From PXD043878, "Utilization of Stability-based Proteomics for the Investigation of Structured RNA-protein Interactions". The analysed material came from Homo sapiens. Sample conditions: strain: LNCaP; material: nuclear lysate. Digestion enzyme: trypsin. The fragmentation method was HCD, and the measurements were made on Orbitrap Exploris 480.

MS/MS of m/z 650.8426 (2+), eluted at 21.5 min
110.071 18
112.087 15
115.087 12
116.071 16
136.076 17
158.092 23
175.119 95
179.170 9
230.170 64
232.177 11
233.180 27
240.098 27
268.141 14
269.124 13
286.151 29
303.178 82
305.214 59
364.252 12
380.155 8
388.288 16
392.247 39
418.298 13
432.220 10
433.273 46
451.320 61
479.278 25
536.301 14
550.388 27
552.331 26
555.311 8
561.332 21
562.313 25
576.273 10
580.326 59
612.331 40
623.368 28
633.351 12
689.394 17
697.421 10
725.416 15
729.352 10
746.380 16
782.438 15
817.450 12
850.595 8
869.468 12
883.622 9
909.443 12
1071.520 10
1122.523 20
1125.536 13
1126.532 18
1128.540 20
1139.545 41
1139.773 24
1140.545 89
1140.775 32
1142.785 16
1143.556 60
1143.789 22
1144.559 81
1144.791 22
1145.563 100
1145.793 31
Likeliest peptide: (+304.21)-SYGLGSEQR
Confidence: 0.99
Mods: a TMTpro tag on the N-terminus
Chemical formula: C49[13C]7H90N14[15N]2O19
Calculated monoisotopic mass: 1299.6744 Da
Matched intensity: 30%
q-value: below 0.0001
Protein's organism: Homo sapiens
What each peak is: 175.119 [y1+], 303.178 [y2+], 432.220 [y3+], 576.273 [y5+], 746.380 [y7+], 909.443 [y8+], 392.247 [b1+], 555.311 [b2+], 612.331 [b3+], 725.416 [b4+], 782.438 [b5+], 869.468 [b6+], 158.092 [y1-NH3+], 286.151 [y2-NH3+], 729.352 [y7-NH3+], 364.252 [a1+], 697.421 [a4+], 112.087 [R-NH3 immonium], 136.076 [Y immonium], 305.214 [cleaved tag]